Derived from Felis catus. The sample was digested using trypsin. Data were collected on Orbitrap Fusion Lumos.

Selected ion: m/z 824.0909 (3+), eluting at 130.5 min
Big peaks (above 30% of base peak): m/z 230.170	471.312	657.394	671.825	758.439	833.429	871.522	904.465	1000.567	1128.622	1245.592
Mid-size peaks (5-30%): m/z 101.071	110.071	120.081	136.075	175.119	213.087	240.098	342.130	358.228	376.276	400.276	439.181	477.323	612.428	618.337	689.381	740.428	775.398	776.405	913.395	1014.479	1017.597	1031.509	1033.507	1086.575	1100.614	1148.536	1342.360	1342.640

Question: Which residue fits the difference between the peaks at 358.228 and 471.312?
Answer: The gap comes to 113.084. The residue that fits is leucine or isoleucine (L/I), residue mass 113.084.

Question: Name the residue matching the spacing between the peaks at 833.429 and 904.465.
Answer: It works out to 71.036, which fits alanine (A) (residue mass 71.037).

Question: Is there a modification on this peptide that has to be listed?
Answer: Yes. Modification entry: a TMT 6/10/11-plex tag on the N-terminus and carbamidomethylation on C18.

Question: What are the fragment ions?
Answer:
175.12 y1+
618.34 y5+
689.38 y6+
776.41 y7+
833.43 y8+
904.47 y9+
1033.51 y10+
1148.54 y11+
1245.59 y12+
1342.64 y13+
671.83 y13++
358.23 b1+
471.31 b2+
657.39 b3+
758.44 b4+
871.52 b5+
1000.57 b6+
1128.62 b7+
740.43 b4-H2O+
213.09 internal PD
342.13 internal PDE
439.18 internal PPDE
101.07 Q immonium
230.17 cleaved tag

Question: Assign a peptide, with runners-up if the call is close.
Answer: (tmt)-QIWTLEQPPDEAGSAAVC(cam)LR (99%)

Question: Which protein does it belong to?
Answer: Fascin (FSCN1, A0ABI7WIB7), residues 44 to 63.

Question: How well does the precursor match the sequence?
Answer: Expected m/z 824.0914; deviation -0.7 ppm.

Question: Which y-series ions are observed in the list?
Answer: y1, y5, y6, y7, y8, y9, y10, y11, y12 and y13.